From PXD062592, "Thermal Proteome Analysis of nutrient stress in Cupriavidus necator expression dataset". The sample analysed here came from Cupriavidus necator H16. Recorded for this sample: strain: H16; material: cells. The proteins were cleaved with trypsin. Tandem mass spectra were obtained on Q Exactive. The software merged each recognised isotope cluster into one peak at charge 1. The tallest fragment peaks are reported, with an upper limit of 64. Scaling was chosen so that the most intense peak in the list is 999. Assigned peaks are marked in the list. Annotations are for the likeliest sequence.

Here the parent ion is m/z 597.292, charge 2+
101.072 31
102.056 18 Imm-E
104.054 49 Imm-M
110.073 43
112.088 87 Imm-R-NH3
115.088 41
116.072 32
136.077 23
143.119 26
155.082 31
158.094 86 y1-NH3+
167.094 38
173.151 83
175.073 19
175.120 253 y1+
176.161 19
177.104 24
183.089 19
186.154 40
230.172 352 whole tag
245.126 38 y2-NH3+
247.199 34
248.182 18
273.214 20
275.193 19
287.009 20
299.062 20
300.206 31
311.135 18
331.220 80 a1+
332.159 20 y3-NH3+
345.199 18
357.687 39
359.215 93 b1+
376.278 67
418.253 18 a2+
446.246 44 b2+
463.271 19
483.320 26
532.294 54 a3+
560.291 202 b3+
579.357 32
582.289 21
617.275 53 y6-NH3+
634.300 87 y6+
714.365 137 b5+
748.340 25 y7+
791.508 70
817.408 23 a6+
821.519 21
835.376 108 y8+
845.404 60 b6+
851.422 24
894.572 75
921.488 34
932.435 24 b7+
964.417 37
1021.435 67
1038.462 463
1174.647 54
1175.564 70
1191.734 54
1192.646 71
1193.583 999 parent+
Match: [TMT6plex]-ESNPGMSSR
Est. probability: 99%
Elemental formula: C44[13C]4H81N14[15N]O18S; Explained intensity: 60%; Bonds covered: 7 of 8; Cleavage: one end was not made by the enzyme; Order not shown by the fragments: P4-G5